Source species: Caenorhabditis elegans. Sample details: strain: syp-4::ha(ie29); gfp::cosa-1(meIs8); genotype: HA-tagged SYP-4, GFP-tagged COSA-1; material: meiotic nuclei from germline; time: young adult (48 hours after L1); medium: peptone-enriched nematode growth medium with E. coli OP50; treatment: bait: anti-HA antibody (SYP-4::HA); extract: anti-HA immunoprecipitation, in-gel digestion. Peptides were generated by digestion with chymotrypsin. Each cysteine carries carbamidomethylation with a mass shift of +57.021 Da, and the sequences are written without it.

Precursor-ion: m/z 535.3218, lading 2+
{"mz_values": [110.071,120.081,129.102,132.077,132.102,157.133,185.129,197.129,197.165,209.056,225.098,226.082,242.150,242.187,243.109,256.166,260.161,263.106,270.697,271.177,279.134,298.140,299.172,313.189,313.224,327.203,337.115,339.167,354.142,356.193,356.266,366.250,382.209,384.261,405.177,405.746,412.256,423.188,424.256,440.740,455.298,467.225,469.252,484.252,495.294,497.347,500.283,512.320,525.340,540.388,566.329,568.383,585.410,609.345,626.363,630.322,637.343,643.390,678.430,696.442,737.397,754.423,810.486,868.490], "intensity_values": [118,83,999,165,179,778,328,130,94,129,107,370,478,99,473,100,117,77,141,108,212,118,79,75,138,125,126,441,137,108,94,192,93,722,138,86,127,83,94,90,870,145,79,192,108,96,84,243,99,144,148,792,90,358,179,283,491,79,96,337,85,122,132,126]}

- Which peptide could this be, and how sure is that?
  ALKAAIQNQL
P(correct): 0.99

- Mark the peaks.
  y1 (132.102), a2 (157.133), b2 (185.129), y2-H2O (242.150), int AAI (256.166), y2 (260.161), int KAA (271.177), int AIQ (313.189), b3 (313.224), y3-H2O (356.193), a4 (356.266), b4-H2O (366.250), b4 (384.261), b8++ (405.746), b5 (455.298), y4-H2O (484.252), a6 (540.388), b6 (568.383), b7-H2O (678.430), b7 (696.442), b8 (810.486), y8-NH3 (868.490)

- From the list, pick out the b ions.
  b2, b3, b4, b5, b6, b7 and b8.

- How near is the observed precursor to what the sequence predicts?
  With a calculated m/z of 535.3218, the error comes to -0.1 ppm.

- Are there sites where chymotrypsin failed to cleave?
  Cleavage was missed after L2, for a total of 1.

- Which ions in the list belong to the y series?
  y1 and y2.